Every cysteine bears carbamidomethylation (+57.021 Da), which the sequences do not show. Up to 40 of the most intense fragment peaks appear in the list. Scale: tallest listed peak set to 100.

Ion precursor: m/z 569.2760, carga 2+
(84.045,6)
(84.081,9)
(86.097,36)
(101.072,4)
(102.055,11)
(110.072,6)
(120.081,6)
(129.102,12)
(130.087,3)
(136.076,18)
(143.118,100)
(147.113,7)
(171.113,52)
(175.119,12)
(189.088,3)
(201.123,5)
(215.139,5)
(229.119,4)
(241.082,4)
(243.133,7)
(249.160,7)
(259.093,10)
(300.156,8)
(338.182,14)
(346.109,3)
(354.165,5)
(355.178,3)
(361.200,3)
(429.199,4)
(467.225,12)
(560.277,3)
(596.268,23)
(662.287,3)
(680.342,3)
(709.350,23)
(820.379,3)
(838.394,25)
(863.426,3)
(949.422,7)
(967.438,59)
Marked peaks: 175.119 y1+, 338.182 y2+, 467.225 y3+, 596.268 y4+, 709.350 y5+, 355.178 y5++, 838.394 y6+, 967.438 y7+, 171.113 b2+, 300.156 b3+, 429.199 b4+, 820.379 y6-H2O+, 949.422 y7-H2O+, 143.118 a2+, 201.123 internal VE-CO, 215.139 internal EL-CO, 229.119 internal VE, 241.082 internal EE-H2O, 243.133 internal EL, 259.093 internal EE, 84.045 E-H2O immonium, 86.097 L/I immonium, 102.055 E immonium, 136.076 Y immonium
Proposed sequence: AVEELEEYR
Confidence in the match: 99%
Modified residues: none
Molecular formula: C49H76N12O19
Calculated monoisotopic mass: 1136.5350 Da
Mass error: +2.2 ppm
Matched intensity: 85%
Bonds covered: 7 of 8
Source protein: Ketn-1 (WBGene00115220, A0A2A6C1B7)
Location: 3407-3415
Taxon: Pristionchus pacificus
Precursor neutral mass: 1136.537 Da
Order not fixed by the main ion series: A1-V2

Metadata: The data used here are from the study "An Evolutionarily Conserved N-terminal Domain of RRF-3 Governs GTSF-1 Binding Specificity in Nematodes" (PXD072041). Species in the dataset: Caenorhabditis briggsae and Pristionchus pacificus. Recorded for this sample: material: whole animals (gravid adults); genotype: wild type; treatment: IgG control (rabbit IgG); time: adult; extract: immunoprecipitation. The proteins had been digested by trypsin. Instrument used: Q Exactive Plus. Fragmentation used: HCD.